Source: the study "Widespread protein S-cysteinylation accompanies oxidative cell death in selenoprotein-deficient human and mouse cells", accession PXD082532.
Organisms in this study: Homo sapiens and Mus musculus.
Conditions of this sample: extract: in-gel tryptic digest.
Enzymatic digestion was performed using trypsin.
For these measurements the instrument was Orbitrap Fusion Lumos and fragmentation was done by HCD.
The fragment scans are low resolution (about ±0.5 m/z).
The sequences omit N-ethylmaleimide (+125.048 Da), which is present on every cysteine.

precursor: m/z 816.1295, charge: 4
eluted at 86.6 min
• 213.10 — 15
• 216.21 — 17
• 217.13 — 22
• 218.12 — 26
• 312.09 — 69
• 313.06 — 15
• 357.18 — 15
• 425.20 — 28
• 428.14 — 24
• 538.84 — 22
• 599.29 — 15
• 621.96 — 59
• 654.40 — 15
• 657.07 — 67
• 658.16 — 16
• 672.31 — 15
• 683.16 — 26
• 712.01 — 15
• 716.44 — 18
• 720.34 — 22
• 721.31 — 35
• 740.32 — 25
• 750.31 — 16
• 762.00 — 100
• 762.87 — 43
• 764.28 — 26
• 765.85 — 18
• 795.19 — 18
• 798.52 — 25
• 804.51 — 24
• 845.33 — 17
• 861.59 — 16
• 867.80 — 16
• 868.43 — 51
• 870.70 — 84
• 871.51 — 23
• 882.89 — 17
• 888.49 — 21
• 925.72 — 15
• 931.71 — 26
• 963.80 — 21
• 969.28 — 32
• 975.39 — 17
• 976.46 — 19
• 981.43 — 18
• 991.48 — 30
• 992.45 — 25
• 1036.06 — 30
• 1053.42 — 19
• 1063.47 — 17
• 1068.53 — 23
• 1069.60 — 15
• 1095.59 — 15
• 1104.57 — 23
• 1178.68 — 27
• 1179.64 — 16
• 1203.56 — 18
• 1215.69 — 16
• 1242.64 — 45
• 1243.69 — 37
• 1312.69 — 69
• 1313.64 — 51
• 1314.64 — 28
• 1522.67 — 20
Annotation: {"762.00": "b12 2+", "870.70": "y15 2+", "1312.69": "y11", "657.07": "y11 2+", "868.43": "y7", "1313.64": "y11 iso1", "721.31": "y12 2+", "969.28": "y25 3+", "1036.06": "y18 2+", "218.12": "y2", "764.28": "y13 2+", "931.71": "y24 3+", "683.16": "b17 3+", "740.32": "y6", "1068.53": "y9", "888.49": "y23 3+ or a7", "1522.67": "b12 or b25 2+", "981.43": "y8", "1063.47": "b8", "975.39": "b16 2+", "861.59": "y15-H2O 2+", "867.80": "b14 2+", "1215.69": "y10", "1069.60": "y9 iso1", "357.18": "b2", "599.29": "b4"}
First choice: CKLEEMGFKDTDPDSKPFSLQETYEAK, probability 99%
Formula: C143H217N33O50S2; Explained intensity: 49%; Bond coverage: 15 of 26; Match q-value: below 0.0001